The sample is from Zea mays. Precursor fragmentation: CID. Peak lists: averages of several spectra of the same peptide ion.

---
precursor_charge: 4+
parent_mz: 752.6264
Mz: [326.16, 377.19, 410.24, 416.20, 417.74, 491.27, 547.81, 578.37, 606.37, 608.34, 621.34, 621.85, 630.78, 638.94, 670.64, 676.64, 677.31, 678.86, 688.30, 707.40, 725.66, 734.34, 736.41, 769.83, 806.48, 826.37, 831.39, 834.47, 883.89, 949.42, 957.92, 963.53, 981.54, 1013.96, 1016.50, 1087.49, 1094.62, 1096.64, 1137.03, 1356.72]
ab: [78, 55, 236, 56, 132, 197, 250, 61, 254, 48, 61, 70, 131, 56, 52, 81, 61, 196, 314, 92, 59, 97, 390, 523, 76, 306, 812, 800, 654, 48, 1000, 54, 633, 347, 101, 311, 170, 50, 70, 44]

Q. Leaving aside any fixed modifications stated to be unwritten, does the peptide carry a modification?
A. None to report.

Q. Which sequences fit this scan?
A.
  RPGVPVEVFLFDLYDEDGKPGPEFER	confident

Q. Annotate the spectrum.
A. 831.39 = y7 | 834.47 = b8 | 883.89 = y15++ | 981.54 = b9 | 769.83 = y13++ | 1013.96 = y17++ | 688.30 = y12++ | 1087.49 = y18++ | 826.37 = y14++ | 606.37 = b6 | 547.81 = b10++ | 410.24 = b4 | 491.27 = b9++ | 678.86 = b12++ | 1094.62 = b10 | 417.74 = b8++ | 630.78 = y11++ | 1016.50 = y9 | 734.34 = y6 | 326.16 = PVE internal | 806.48 = a8 | 621.85 = b11++ iso1 | 1137.03 = y19++ | 578.37 = a6 | 621.34 = b11++ | 677.31 = y5 | 416.20 = y7++ | 963.53 = b9-H2O | 1356.72 = b12

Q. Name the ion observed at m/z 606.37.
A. The peak at m/z 606.37 is the ion b6, which here means the first 6 residues (RPGVPV), charge 1+.

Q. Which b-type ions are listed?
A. b4, b6, b8, b9, b10, b11 and b12.

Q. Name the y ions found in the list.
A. y5, y6, y7, y9, y11, y12, y13, y14, y15, y17, y18 and y19.